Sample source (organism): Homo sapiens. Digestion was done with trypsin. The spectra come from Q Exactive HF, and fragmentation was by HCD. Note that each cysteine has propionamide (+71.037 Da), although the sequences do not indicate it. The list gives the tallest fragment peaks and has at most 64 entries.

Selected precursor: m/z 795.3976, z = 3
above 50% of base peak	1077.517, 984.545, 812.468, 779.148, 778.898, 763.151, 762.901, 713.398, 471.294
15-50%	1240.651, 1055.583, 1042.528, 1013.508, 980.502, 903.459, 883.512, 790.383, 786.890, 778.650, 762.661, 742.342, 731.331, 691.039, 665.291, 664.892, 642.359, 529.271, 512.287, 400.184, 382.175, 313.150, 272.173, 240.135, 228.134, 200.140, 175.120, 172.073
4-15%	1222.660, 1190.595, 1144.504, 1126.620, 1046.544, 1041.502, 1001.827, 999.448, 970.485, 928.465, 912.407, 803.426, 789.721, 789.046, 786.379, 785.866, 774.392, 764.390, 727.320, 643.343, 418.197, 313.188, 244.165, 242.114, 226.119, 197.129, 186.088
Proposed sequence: ASTASPCNNNINAATAVALQEPR (0.99)
Mods: only the fixed ones; Chemical formula: C97H162N32O36S; Share of listed intensity explained: 33%; Protein: La-related protein 4 (LARP4, Q71RC2); Organism: Homo sapiens
Fragment matches: 175.120 (y1), 242.114 (b3-H2O), 272.173 (y2), 313.150 (b4-H2O), 313.188 (internal-ALQ), 400.184 (b5-H2O), 418.197 (b5), 529.271 (y4), 642.359 (y5), 713.398 (y6), 727.320 (internal-PCNNNI), 789.721 (p-NH3^3), 812.468 (y7), 883.512 (y8), 984.545 (y9), 1055.583 (y10), 1126.620 (y11), 1144.504 (b11), 1222.660 (y12-H2O), 1240.651 (y12)